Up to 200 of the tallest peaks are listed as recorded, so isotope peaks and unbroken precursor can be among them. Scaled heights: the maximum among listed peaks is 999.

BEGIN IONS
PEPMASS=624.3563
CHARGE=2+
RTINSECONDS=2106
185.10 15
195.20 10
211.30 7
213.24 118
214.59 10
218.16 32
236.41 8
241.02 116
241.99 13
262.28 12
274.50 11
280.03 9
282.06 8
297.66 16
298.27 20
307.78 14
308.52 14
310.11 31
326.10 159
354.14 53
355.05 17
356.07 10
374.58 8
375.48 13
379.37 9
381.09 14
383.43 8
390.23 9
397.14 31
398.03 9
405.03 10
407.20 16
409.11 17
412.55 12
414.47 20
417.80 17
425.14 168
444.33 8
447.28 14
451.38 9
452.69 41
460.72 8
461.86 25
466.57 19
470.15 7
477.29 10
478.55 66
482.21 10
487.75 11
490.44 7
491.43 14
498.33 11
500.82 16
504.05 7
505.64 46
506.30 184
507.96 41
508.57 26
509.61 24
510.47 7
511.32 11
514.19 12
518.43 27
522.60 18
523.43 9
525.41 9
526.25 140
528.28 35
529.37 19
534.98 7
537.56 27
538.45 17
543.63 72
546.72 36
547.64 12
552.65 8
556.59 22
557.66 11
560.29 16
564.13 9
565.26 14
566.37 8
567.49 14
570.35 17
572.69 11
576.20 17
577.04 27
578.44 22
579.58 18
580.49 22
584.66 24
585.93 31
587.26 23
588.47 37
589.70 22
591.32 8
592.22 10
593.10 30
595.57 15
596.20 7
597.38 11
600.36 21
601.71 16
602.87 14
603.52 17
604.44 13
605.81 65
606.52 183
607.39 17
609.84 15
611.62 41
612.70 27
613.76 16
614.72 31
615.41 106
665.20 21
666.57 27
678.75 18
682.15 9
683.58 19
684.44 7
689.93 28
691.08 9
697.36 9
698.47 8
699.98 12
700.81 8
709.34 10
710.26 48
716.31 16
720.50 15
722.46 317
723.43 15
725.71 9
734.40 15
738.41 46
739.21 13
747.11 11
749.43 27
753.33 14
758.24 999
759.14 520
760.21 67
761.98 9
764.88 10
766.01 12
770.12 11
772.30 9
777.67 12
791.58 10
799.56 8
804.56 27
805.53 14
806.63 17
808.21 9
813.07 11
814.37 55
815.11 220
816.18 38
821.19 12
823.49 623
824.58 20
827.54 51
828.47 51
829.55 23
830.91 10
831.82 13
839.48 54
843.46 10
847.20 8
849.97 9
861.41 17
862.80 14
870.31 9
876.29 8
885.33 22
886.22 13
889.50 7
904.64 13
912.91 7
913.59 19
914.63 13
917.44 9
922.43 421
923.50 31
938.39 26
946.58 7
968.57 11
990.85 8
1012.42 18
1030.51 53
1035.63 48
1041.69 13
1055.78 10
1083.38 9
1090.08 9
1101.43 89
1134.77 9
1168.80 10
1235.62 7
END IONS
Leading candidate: [Acetyl]-LGIVTPM[Oxidation]FLAK, probability 85%; or something else, probability 15%
Mods: acetylation on the N-terminus and oxidation on M7
Theoretical neutral mass: 1246.6995 Da
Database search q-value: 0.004
Source protein: Sec-independent protein translocase protein TatCy (tatC2, O05523)
Location: 181-191
Observed mass: 1246.698 Da
Residues the ladder does not order: L1-G2, P6-L9
Ions assigned: 213.24 = b(2)+ | 218.16 = y(2)+ | 326.10 = b(3)+ | 397.14 = a(4)+ | 425.14 = b(4)+ | 461.86 = y(8)++ | 518.43 = y(9)++ | 526.25 = b(5)+ | 615.41 = p-H2O++ | 722.46 = y(6)+ | 723.43 = y(6)+ iso1 | 823.49 = y(7)+ | 824.58 = y(7)+ iso1 | 922.43 = y(8)+ | 923.50 = y(8)+ iso1 | 1030.51 = b(9)+ | 1035.63 = y(9)+ | 1101.43 = b(10)+

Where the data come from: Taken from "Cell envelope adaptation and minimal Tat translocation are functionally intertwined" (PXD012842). The sample comes from Bacillus subtilis subsp. subtilis. Cleavage enzyme: trypsin. The fragmentation method was CID, and the measurements were made on LTQ Orbitrap. MS2 resolution: low (0.5 m/z tolerance).